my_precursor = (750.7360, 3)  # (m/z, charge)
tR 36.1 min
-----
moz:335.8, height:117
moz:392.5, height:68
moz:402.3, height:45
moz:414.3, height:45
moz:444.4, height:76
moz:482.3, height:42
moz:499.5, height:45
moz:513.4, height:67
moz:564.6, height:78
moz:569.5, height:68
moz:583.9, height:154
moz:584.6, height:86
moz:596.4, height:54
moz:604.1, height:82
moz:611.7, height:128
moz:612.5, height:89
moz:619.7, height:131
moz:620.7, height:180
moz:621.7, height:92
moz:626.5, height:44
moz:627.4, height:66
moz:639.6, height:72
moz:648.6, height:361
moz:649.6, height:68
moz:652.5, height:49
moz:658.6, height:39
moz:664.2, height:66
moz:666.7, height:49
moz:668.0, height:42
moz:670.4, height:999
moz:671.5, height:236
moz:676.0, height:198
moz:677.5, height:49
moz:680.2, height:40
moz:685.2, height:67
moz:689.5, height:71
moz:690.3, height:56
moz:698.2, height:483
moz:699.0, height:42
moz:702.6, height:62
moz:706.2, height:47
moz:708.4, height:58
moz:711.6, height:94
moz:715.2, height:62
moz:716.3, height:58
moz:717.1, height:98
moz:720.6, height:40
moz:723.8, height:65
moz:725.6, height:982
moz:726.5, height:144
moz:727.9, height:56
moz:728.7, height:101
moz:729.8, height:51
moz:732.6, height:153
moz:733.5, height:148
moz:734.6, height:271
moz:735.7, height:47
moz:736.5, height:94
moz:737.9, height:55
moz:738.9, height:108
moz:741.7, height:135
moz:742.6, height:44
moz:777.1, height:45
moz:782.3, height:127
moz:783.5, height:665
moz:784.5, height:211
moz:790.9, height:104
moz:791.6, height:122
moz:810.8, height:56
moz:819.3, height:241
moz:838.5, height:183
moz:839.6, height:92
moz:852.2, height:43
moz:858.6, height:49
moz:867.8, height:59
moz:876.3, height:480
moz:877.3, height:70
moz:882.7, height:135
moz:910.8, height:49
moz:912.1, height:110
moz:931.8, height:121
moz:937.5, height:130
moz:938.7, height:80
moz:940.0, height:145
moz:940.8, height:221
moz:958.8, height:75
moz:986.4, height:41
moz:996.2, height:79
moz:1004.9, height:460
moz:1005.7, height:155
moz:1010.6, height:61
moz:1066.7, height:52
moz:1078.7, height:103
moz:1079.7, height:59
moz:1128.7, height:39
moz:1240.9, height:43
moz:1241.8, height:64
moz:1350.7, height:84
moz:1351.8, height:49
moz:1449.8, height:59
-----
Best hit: ELEQNEIVERQVLPETPVK
Chance of being right: 0.99
Not ruled out: none in contention
Calculated monoisotopic mass: 2249.1903 Da
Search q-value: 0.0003
Observed mass: 2249.186 Da
Order not fixed by the main ion series: E1-L2, E6-I7, P14-E15, T16-K19
Fragment annotation: 670.4 (y(6)); 725.6 (b(12)-18(2+)); 783.5 (y(7)); 698.2 (y(12)(2+)); 876.3 (y(15)(2+)); 1004.9 (y(17)(2+)); 648.6 (y(11)(2+)); 734.6 (b(12)(2+)); 819.3 (y(14)(2+)); 671.5 (y(6) isotope); 784.5 (y(7) isotope); 676.0 (b(11)-18(2+)); 838.5 (b(7)-18); 620.7 (b(10)(2+)); 583.9 (y(10)(2+)); 940.0 (y(16)(2+)); 882.7 (y(8)); 937.5 (b(8)-18); 335.8 (y(6)(2+)); 790.9 (b(13)(2+)); 1350.7 (b(11)-18); 938.7 (b(8)-18 isotope); 444.4 (y(4)); 1010.6 (y(9)); 596.4 (b(5)-18); 652.5 (y(6)-18); 1351.8 (b(11)-18 isotope); 482.3 (b(4)-18)

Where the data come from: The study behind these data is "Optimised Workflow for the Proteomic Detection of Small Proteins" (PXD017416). Taxonomy: Bacillus subtilis subsp. subtilis str. 168. Sample conditions: strain: 168 trp+; material: cells (intracellular proteins); extract: Lys-C digest; method: LTQ Orbitrap Elite, CID. Fragmentation mode: CID. Fragments were measured at unit resolution, so match them within 0.5 m/z.